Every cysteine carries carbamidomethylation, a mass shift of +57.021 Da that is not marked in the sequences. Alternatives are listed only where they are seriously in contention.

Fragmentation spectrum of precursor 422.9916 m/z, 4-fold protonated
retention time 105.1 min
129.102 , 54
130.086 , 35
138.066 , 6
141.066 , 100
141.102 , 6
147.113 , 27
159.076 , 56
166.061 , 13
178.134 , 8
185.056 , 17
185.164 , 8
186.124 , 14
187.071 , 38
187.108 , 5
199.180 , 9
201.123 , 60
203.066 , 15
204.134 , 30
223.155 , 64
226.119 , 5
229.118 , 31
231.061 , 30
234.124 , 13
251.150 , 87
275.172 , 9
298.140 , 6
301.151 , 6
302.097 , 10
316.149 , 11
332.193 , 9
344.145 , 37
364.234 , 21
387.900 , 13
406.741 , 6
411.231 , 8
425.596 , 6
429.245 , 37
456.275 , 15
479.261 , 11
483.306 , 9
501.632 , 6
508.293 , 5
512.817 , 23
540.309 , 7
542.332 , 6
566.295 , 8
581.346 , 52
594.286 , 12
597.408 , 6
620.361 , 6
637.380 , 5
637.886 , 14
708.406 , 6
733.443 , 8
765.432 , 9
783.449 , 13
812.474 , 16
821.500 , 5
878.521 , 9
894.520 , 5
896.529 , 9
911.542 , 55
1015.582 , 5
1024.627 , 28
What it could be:
#1 ADDLLHIVNRLPGAGK (almost certain)
Modified residues: none | Calculated monoisotopic mass: 1687.9370 Da | Mass error: +0.2 ppm | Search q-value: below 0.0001 | Protein match: Uncharacterized protein (LtaPh_3120300, A0A640KQ07) | Organism: Leishmania tarentolae | Measured neutral mass: 1687.937 Da
Peak assignments:
- 129.102: y1-H2O
- 130.086: y1-NH3
- 147.113: y1
- 159.076: a2
- 186.124: y2-H2O
- 187.071: b2
- 187.108: y2-NH3
- 204.134: y2
- 226.119: internal PGA
- 275.172: y3
- 302.097: b3
- 332.193: y4
- 344.145: internal DDL
- 364.234: internal LLH
- 387.900: y11 3+
- 406.741: y8 2+
- 425.596: y12 3+
- 429.245: y5
- 456.275: y9 2+
- 479.261: internal DLLH
- 483.306: internal IVNR
- 501.632: y14 3+
- 512.817: y10 2+
- 542.332: y6
- 581.346: y11 2+
- 637.886: y12 2+
- 812.474: y8
- 894.520: y9-NH3
- 911.542: y9
- 1024.627: y10

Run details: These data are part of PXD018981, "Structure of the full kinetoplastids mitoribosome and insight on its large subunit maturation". Species listed for the study: Leishmania tarentolae and Trypanosoma cruzi cruzi. Digestion enzyme: trypsin. Spectra were acquired by HCD fragmentation; the instrument was Q Exactive.